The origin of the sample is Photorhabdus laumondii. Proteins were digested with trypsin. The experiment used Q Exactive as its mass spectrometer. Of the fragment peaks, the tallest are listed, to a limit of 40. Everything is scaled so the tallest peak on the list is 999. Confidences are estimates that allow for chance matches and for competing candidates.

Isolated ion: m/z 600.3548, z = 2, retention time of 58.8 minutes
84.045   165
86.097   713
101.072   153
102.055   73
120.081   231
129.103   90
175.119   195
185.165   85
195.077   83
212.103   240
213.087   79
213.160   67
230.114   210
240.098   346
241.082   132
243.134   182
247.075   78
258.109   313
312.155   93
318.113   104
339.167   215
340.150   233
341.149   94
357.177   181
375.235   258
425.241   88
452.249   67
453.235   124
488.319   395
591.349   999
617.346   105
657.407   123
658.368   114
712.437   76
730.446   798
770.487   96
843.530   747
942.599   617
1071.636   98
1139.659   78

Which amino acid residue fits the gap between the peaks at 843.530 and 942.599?
The gap amounts to 99.069; the matching residue is valine (V) at residue mass 99.068.

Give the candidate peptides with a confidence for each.
QEVLEILSIR
Certainty: confident
Runners-up: none close

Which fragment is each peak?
[(84.045, "imm. E-H2O"), (86.097, "imm. L/I"), (101.072, "a1"), (102.055, "imm. E"), (175.119, "y1"), (185.165, "internal VL-CO"), (213.160, "internal VL"), (230.114, "a2"), (240.098, "b2-H2O"), (241.082, "b2-NH3"), (243.134, "internal LE"), (258.109, "b2"), (339.167, "b3-H2O"), (340.150, "b3-NH3"), (341.149, "b3-NH3 13C"), (357.177, "b3"), (375.235, "y3"), (452.249, "b4-H2O"), (453.235, "b4-NH3"), (488.319, "y4"), (591.349, "prec-H2O^2"), (712.437, "y6-H2O"), (730.446, "y6"), (843.530, "y7"), (942.599, "y8"), (1071.636, "y9")]